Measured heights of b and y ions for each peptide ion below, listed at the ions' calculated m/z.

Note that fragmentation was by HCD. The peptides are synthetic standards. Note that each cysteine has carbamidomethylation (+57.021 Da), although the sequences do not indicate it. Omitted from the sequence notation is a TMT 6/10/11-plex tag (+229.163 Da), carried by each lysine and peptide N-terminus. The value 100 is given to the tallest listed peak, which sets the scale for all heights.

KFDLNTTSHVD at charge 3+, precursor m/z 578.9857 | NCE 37
```text
MZ: 425.265 | abundance: 100 | ion: b3++
MZ: 538.829 | abundance: 72 | ion: b5++
MZ: 683.393 | abundance: 63 | ion: b8++
MZ: 639.877 | abundance: 60 | ion: b7++
MZ: 589.353 | abundance: 59 | ion: b6++
MZ: 481.807 | abundance: 26 | ion: b4++
MZ: 370.172 | abundance: 13 | ion: y3
MZ: 233.113 | abundance: 12 | ion: y2
MZ: 294.218 | abundance: 5 | ion: b1++
MZ: 587.428 | abundance: 5 | ion: b1
MZ: 849.523 | abundance: 5 | ion: b3
MZ: 367.752 | abundance: 4 | ion: b2++
MZ: 1076.651 | abundance: 4 | ion: b5
MZ: 457.204 | abundance: 3 | ion: y4
MZ: 751.922 | abundance: 2 | ion: b9++
MZ: 962.608 | abundance: 2 | ion: b4
MZ: 886.427 | abundance: 1 | ion: y8
MZ: 1177.698 | abundance: 1 | ion: b6
MZ: 1365.778 | abundance: 1 | ion: b8
```

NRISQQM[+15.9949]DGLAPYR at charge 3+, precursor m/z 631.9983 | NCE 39
```text
MZ: 175.119 | abundance: 100 | ion: y1
MZ: 676.378 | abundance: 92 | ion: y6
MZ: 435.235 | abundance: 51 | ion: y3
MZ: 506.272 | abundance: 41 | ion: y4
MZ: 478.777 | abundance: 33 | ion: b6++
MZ: 250.661 | abundance: 29 | ion: b2++
MZ: 791.405 | abundance: 26 | ion: y7
MZ: 414.748 | abundance: 22 | ion: b5++
MZ: 638.319 | abundance: 18 | ion: b9++
MZ: 609.809 | abundance: 13 | ion: b8++
MZ: 350.719 | abundance: 12 | ion: b4++
MZ: 619.356 | abundance: 11 | ion: y5
MZ: 694.861 | abundance: 10 | ion: b10++
MZ: 344.213 | abundance: 8 | ion: b1
MZ: 730.380 | abundance: 8 | ion: b11++
MZ: 338.182 | abundance: 6 | ion: y2
MZ: 700.430 | abundance: 6 | ion: b4
MZ: 218.121 | abundance: 5 | ion: y3++
MZ: 500.314 | abundance: 4 | ion: b2
MZ: 307.203 | abundance: 3 | ion: b3++
MZ: 552.295 | abundance: 3 | ion: b7++
MZ: 956.547 | abundance: 2 | ion: b6
MZ: 253.640 | abundance: 1 | ion: y4++
MZ: 938.440 | abundance: 1 | ion: y8
MZ: 1218.610 | abundance: 1 | ion: b8
```

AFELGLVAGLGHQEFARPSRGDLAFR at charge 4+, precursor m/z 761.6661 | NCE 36
```text
MZ: 761.933 | abundance: 100 | ion: b13++
MZ: 747.424 | abundance: 19 | ion: b5
MZ: 860.508 | abundance: 15 | ion: b6
MZ: 1043.041 | abundance: 7 | ion: y19++
MZ: 577.318 | abundance: 6 | ion: b3
MZ: 1007.522 | abundance: 6 | ion: y18++
MZ: 175.119 | abundance: 5 | ion: y1
MZ: 922.469 | abundance: 5 | ion: y16++
MZ: 506.309 | abundance: 4 | ion: y4
MZ: 695.696 | abundance: 4 | ion: y19+++
MZ: 596.308 | abundance: 3 | ion: y15+++
MZ: 615.315 | abundance: 3 | ion: y16+++
MZ: 690.402 | abundance: 3 | ion: b4
MZ: 728.719 | abundance: 3 | ion: y20+++
MZ: 846.785 | abundance: 3 | ion: b22+++
MZ: 959.576 | abundance: 3 | ion: b7
MZ: 1087.635 | abundance: 3 | ion: b9
MZ: 1092.575 | abundance: 3 | ion: y20++
MZ: 301.207 | abundance: 2 | ion: b1
MZ: 509.775 | abundance: 2 | ion: y9++
MZ: 653.010 | abundance: 2 | ion: y17+++
MZ: 672.017 | abundance: 2 | ion: y18+++
MZ: 696.878 | abundance: 2 | ion: y12++
MZ: 766.414 | abundance: 2 | ion: y21+++
MZ: 785.421 | abundance: 2 | ion: y22+++
MZ: 825.429 | abundance: 2 | ion: y14++
MZ: 893.958 | abundance: 2 | ion: y15++
MZ: 957.182 | abundance: 2 | ion: b25+++
MZ: 1030.613 | abundance: 2 | ion: b8
MZ: 448.276 | abundance: 1 | ion: b2
MZ: 678.357 | abundance: 1 | ion: y6
MZ: 789.436 | abundance: 1 | ion: b20+++
MZ: 823.115 | abundance: 1 | ion: y23+++
MZ: 826.454 | abundance: 1 | ion: b14++
MZ: 1177.627 | abundance: 1 | ion: y22++
MZ: 1257.740 | abundance: 1 | ion: b11
```

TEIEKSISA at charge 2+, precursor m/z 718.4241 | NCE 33
```text
MZ: 630.384 | abundance: 100 | ion: b7++
MZ: 573.842 | abundance: 60 | ion: b6++
MZ: 673.900 | abundance: 53 | ion: b8++
MZ: 460.260 | abundance: 30 | ion: b2
MZ: 530.326 | abundance: 29 | ion: b5++
MZ: 702.387 | abundance: 22 | ion: b4
MZ: 331.218 | abundance: 21 | ion: b1
MZ: 734.461 | abundance: 19 | ion: y5
MZ: 573.345 | abundance: 16 | ion: b3
MZ: 976.588 | abundance: 13 | ion: y7
MZ: 1105.630 | abundance: 10 | ion: y8
MZ: 863.504 | abundance: 9 | ion: y6
MZ: 177.087 | abundance: 3 | ion: y2
```

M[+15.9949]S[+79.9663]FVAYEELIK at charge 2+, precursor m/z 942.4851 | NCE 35
```text
MZ: 376.276 | abundance: 100 | ion: y1
MZ: 1094.630 | abundance: 35 | ion: y7
MZ: 489.360 | abundance: 34 | ion: y2
MZ: 602.444 | abundance: 25 | ion: y3
MZ: 1023.592 | abundance: 23 | ion: y6
MZ: 731.486 | abundance: 19 | ion: y4
MZ: 860.529 | abundance: 19 | ion: y5
MZ: 377.206 | abundance: 17 | ion: b1
MZ: 1340.766 | abundance: 17 | ion: y9
MZ: 1193.698 | abundance: 13 | ion: y8
MZ: 790.341 | abundance: 8 | ion: b4
MZ: 544.204 | abundance: 4 | ion: b2
MZ: 1282.526 | abundance: 2 | ion: b8
MZ: 1507.765 | abundance: 2 | ion: y10
```

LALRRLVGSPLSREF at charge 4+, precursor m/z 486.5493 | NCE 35
```text
MZ: 538.262 | abundance: 100 | ion: y4
MZ: 651.346 | abundance: 48 | ion: y5
MZ: 748.399 | abundance: 39 | ion: y6
MZ: 374.703 | abundance: 37 | ion: y6++
MZ: 399.266 | abundance: 37 | ion: b9+++
MZ: 166.086 | abundance: 24 | ion: y1
MZ: 469.312 | abundance: 24 | ion: b11+++
MZ: 431.617 | abundance: 16 | ion: b10+++
MZ: 370.255 | abundance: 11 | ion: b8+++
MZ: 498.322 | abundance: 11 | ion: b12+++
MZ: 280.531 | abundance: 10 | ion: b5+++
MZ: 414.291 | abundance: 6 | ion: b2
MZ: 342.242 | abundance: 5 | ion: b4++
MZ: 343.254 | abundance: 5 | ion: b1
MZ: 351.248 | abundance: 5 | ion: b7+++
MZ: 420.292 | abundance: 5 | ion: b5++
MZ: 554.879 | abundance: 5 | ion: b8++
MZ: 835.431 | abundance: 5 | ion: y7
MZ: 318.225 | abundance: 3 | ion: b6+++
MZ: 451.230 | abundance: 3 | ion: y3
MZ: 598.395 | abundance: 3 | ion: b9++
MZ: 746.980 | abundance: 3 | ion: b12++
MZ: 892.452 | abundance: 3 | ion: y8
MZ: 295.129 | abundance: 2 | ion: y2
MZ: 991.521 | abundance: 2 | ion: y9
```

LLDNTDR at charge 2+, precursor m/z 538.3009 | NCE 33
```text
MZ: 175.119 | abundance: 100 | ion: y1
MZ: 505.237 | abundance: 67 | ion: y4
MZ: 571.365 | abundance: 67 | ion: b3
MZ: 901.483 | abundance: 41 | ion: b6
MZ: 343.254 | abundance: 22 | ion: b1
MZ: 733.348 | abundance: 14 | ion: y6
MZ: 456.338 | abundance: 13 | ion: b2
MZ: 685.408 | abundance: 12 | ion: b4
MZ: 620.263 | abundance: 6 | ion: y5
MZ: 786.456 | abundance: 6 | ion: b5
MZ: 290.146 | abundance: 3 | ion: y2
MZ: 391.194 | abundance: 2 | ion: y3
```

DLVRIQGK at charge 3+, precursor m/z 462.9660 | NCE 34
```text
MZ: 433.297 | abundance: 100 | ion: y2
MZ: 458.281 | abundance: 90 | ion: b2
MZ: 521.850 | abundance: 73 | ion: y7++
MZ: 345.197 | abundance: 60 | ion: b1
MZ: 561.356 | abundance: 49 | ion: y3
MZ: 376.276 | abundance: 46 | ion: y1
MZ: 357.229 | abundance: 40 | ion: b4++
MZ: 557.350 | abundance: 36 | ion: b3
MZ: 674.440 | abundance: 27 | ion: y4
MZ: 465.308 | abundance: 14 | ion: y6++
MZ: 506.311 | abundance: 13 | ion: b7++
MZ: 477.800 | abundance: 7 | ion: b6++
MZ: 281.182 | abundance: 6 | ion: y3++
MZ: 415.774 | abundance: 6 | ion: y5++
```

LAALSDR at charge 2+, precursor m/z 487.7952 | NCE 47
```text
MZ: 175.119 | abundance: 100 | ion: y1
MZ: 485.328 | abundance: 46 | ion: b3
MZ: 414.291 | abundance: 42 | ion: b2
MZ: 343.254 | abundance: 25 | ion: b1
MZ: 598.413 | abundance: 10 | ion: b4
MZ: 632.336 | abundance: 10 | ion: y6
MZ: 377.178 | abundance: 6 | ion: y3
MZ: 290.146 | abundance: 3 | ion: y2
MZ: 490.262 | abundance: 3 | ion: y4
MZ: 561.299 | abundance: 3 | ion: y5
```